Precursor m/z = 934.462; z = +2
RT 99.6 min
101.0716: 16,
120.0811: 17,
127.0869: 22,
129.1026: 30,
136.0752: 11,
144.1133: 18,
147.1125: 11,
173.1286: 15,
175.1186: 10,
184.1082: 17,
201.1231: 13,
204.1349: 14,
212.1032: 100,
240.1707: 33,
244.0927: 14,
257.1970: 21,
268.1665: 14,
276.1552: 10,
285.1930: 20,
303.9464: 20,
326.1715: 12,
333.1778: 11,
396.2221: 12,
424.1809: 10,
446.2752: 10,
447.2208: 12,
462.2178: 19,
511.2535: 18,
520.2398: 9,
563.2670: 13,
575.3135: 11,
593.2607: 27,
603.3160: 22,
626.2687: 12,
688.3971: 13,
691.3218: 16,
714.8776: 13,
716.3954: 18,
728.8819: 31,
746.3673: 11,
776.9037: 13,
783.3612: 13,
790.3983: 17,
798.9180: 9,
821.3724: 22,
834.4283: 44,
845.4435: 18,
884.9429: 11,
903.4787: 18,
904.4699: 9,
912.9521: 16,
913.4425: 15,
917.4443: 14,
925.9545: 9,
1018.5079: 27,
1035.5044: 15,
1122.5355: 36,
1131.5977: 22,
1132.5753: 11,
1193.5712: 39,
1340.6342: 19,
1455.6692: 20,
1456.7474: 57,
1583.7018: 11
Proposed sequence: K[Carbamyl]LQDFASTIEVMEEGK, 90%
Modified residues: carbamylation on K1
Chemical formula: C80H130N20O29S
Residues the ladder does not order: K1-L2, T8-I9, E10-V11
Ion assignments: 147.11 (y1), 204.13 (y2), 333.18 (y3), 462.22 (y4), 593.26 (y5), 821.37 (y7), 1035.50 (y9), 1122.54 (y10), 1193.57 (y11), 1340.63 (y12), 1455.67 (y13), 285.19 (b2), 129.10 (y1-H2O), 783.36 (y14-H2O++), 268.17 (b2-NH3), 396.22 (b3-NH3), 511.25 (b4-NH3), 917.44 (b8-NH3), 144.11 (a1), 257.20 (a2), 925.95 (prec-NH3++), 101.07 (immonium Q), 120.08 (immonium F)

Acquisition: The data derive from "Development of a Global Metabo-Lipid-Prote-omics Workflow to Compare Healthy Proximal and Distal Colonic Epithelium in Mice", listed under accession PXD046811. The sample was prepared from Mus musculus. Recorded for this sample: genotype: wild type; health: healthy. Proteins were digested with trypsin. MS2 spectra: HCD, acquired on Q Exactive HF-X.